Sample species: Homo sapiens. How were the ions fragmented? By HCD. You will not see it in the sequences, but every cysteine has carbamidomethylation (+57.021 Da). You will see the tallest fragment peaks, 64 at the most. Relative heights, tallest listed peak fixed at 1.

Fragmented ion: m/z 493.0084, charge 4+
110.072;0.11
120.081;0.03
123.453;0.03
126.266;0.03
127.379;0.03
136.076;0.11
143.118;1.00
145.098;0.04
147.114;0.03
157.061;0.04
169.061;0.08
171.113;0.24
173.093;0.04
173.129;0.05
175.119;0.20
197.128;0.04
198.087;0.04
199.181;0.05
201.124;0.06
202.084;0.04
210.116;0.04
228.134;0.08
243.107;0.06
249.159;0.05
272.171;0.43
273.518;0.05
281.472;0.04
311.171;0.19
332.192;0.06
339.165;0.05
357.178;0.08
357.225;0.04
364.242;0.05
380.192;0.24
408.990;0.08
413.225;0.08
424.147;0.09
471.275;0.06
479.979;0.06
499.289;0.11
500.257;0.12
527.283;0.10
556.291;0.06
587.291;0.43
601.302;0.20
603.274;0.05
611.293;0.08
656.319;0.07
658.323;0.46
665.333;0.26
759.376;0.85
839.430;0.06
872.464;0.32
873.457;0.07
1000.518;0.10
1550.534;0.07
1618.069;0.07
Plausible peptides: {"GIEGGIISNQQITASSTHR": 0.99}
Mass error: +1.0 ppm
Organism: Homo sapiens
Peak labels: {"175.119": "y1", "413.225": "y3", "500.257": "y4", "587.291": "y5", "658.323": "y6", "759.376": "y7", "380.192": "y7^2+", "872.464": "y8", "1000.518": "y9", "665.333": "y12^2+", "171.113": "b2", "357.178": "b4", "527.283": "b6", "656.319": "y12-H2O^2+", "339.165": "b4-H2O", "143.118": "a2", "499.289": "a6", "145.098": "internal TA-CO", "173.093": "internal TA", "173.129": "internal IS-CO", "201.124": "internal IS", "202.084": "internal SN", "228.134": "internal GGI", "243.107": "internal NQ", "110.072": "immonium H"}